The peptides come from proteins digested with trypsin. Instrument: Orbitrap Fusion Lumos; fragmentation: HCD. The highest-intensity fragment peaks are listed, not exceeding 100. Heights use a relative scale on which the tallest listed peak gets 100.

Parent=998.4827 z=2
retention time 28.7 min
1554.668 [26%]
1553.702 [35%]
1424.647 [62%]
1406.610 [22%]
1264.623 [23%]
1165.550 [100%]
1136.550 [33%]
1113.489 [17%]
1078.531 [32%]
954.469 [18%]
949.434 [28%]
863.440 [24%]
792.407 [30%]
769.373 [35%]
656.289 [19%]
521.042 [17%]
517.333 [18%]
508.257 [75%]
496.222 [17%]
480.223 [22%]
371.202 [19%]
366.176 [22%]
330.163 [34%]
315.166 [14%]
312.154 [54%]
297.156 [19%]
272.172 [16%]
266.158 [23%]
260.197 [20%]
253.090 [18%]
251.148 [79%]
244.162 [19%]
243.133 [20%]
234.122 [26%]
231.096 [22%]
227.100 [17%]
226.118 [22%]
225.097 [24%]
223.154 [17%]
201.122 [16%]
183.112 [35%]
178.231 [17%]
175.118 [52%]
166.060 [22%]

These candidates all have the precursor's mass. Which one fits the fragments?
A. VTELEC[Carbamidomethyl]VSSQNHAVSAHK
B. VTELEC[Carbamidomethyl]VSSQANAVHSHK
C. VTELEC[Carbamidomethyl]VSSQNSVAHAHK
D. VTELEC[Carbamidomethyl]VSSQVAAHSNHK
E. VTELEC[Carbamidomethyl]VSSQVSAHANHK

Option B, VTELEC[Carbamidomethyl]VSSQANAVHSHK.

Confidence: 99%
Annotation:
m/z 183.112: b2-H2O
m/z 201.122: b2
m/z 225.097: int(HS)
m/z 231.096: int(TE)
m/z 243.133: int(EL)
m/z 266.158: y2-H2O
m/z 312.154: b3-H2O
m/z 330.163: b3
m/z 371.202: y3
m/z 508.257: y4
m/z 792.407: y7
m/z 863.440: y8
m/z 1078.531: y10
m/z 1165.550: y11
m/z 1264.623: y12
m/z 1424.647: y13
m/z 1553.702: y14